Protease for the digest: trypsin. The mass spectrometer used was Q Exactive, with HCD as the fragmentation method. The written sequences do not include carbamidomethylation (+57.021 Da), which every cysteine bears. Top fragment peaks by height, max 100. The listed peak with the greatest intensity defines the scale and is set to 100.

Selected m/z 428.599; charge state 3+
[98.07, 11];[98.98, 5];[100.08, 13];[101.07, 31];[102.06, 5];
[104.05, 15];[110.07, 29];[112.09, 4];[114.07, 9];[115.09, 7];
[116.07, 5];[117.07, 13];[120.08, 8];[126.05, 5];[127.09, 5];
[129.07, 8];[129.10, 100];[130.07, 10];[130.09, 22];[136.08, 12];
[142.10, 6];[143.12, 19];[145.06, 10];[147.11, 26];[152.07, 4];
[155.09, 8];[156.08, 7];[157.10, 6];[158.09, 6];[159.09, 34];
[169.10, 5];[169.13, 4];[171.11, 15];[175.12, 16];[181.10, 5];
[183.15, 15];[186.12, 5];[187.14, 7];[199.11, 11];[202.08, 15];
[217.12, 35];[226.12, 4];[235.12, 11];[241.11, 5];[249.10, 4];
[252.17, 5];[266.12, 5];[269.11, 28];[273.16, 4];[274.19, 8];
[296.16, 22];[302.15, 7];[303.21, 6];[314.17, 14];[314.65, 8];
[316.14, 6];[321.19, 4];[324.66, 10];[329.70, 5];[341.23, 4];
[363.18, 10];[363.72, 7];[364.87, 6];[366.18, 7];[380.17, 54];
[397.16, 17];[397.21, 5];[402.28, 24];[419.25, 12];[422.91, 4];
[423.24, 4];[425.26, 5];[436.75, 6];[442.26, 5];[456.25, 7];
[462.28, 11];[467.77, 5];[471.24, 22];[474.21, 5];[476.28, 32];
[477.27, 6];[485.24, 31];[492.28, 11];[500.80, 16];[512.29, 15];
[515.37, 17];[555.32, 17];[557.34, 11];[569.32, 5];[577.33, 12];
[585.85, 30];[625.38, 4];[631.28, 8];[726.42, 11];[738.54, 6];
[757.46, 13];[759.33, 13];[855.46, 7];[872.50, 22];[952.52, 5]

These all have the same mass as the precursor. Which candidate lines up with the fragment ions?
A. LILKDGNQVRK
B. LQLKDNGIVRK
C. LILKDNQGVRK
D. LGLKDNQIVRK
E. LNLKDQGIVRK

Answer: D (LGLKDNQIVRK). The number of matched b and y ions is 4 for A, 5 for B, 4 for C, 12 for D and 5 for E.

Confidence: very strong
Ions assigned:
mz,ion
147.11,y1
303.21,y2
402.28,y3
515.37,y4
757.46,y6
872.50,y7
436.75,y7(2+)
500.80,y8(2+)
557.34,y9(2+)
585.85,y10(2+)
171.11,b2
321.19,b6(2+)
129.10,y1-H2O
130.09,y1-NH3
855.46,y7-NH3
492.28,y8-NH3(2+)
577.33,y10-NH3(2+)
143.12,a2
101.07,imm Q
112.09,imm R-NH3